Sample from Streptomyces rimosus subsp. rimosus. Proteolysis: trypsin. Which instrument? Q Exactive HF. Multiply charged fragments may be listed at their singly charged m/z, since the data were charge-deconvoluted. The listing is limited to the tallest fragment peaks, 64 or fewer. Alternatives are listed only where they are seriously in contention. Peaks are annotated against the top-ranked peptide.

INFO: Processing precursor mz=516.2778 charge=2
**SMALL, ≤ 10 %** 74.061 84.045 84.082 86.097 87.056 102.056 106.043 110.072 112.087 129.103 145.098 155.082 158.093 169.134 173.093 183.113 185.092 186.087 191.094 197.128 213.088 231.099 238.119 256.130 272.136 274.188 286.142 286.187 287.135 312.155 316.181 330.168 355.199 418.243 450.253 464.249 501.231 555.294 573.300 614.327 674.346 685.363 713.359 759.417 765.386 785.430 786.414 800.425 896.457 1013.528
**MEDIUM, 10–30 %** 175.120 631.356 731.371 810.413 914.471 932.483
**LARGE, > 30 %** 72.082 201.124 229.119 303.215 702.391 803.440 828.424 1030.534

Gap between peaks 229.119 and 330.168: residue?
Observed difference: 101.049. Matching residue: threonine (T). Residue mass: 101.048.

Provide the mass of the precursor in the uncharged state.
With 1.00728 as the proton mass, (m/z − 1.00728) × 2 = 1030.541 Da.

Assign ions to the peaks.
{"175.12": "y1", "303.22": "y2", "418.24": "y3", "631.36": "y5", "316.18": "y5(2+)", "702.39": "y6", "803.44": "y7", "932.48": "y8", "229.12": "b2", "330.17": "b3", "158.09": "y1-NH3", "286.19": "y2-NH3", "614.33": "y5-NH3", "685.36": "y6-NH3", "785.43": "y7-H2O", "786.41": "y7-NH3", "914.47": "y8-H2O", "312.16": "b3-H2O", "201.12": "a2", "145.10": "internal-TA-CO", "155.08": "internal-TA-H2O", "173.09": "internal-TA", "186.09": "internal-AN", "213.09": "internal-ET-H2O", "231.10": "internal-ET", "287.14": "internal-TAN", "72.08": "Imm-V", "74.06": "Imm-T", "84.05": "Imm-E-H2O", "84.08": "Imm-K-NH3", "87.06": "Imm-N", "102.06": "Imm-E", "112.09": "Imm-R-NH3"}

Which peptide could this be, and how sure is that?
1. VETANVDKR (confident, 99%)

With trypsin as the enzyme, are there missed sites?
Missed sites: 1, after K8.